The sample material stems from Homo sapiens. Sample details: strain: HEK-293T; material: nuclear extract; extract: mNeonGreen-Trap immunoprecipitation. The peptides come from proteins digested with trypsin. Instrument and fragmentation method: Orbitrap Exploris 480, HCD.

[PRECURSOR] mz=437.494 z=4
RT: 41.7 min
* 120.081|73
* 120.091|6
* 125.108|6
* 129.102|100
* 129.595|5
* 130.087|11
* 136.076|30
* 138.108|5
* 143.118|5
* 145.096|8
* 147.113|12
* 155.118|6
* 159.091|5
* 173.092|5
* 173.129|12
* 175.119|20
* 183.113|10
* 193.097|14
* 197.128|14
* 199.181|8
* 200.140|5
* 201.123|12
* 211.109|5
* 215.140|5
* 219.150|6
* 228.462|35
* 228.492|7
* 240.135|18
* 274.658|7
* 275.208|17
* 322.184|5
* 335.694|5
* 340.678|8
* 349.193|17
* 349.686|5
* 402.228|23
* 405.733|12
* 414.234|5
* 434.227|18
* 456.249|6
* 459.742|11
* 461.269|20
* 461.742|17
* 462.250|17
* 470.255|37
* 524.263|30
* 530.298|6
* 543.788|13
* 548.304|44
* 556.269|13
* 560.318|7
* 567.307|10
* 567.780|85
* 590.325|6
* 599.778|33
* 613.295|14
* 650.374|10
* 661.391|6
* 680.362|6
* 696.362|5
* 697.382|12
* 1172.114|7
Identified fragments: 120.081 is b2-H2O++, 129.102 is y1-H2O, 129.595 is y2-NH3++, 130.087 is y1-NH3, 138.108 is y2++, 147.113 is y1, 240.135 is b2-NH3, 274.658 is y5++, 275.208 is y2, 340.678 is b6-NH3++, 349.193 is b6++, 405.733 is b7++, 461.269 is y4, 461.742 is b8-NH3++, 470.255 is b8++, 530.298 is y5-H2O, 543.788 is b9++, 548.304 is y5, 560.318 is b5, 661.391 is y6, 680.362 is b6-NH3, 696.362 is y12++, 697.382 is b6
Matches: {"KQVFGHLEFLSGEKK": 0.99}
Mods: none; Formula: C81H127N21O22; Theoretical neutral mass: 1745.9465 Da; Source protein: Lysine-rich nucleolar protein 1 (KNOP1, Q1ED39)